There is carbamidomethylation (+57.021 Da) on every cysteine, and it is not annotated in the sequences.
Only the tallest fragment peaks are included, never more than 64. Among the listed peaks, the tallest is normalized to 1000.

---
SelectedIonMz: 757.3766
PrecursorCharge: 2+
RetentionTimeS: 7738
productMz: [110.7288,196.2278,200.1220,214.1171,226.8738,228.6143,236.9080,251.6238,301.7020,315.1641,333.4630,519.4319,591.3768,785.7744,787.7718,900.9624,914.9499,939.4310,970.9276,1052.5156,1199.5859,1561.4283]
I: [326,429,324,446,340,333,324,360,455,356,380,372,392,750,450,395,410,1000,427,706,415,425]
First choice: VNTFISEMAAQFR, probability 90%
Mass error: -0.6 ppm
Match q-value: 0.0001
Observed mass: 1512.739 Da
Peak labels: y8 at 939.4310 | y9 at 1052.5156 | y10 at 1199.5859 | b2 at 214.1171 | b3 at 315.1641

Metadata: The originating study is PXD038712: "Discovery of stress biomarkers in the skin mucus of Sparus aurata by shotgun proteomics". The sample derives from Sparus aurata. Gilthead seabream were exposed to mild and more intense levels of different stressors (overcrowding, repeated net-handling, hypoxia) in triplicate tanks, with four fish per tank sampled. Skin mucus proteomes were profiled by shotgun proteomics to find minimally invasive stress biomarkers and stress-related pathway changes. Experimental condition: material: skin mucus; treatment: hypoxia. Protein cleavage by trypsin. The mass spectrometer used for acquisition was Q Exactive.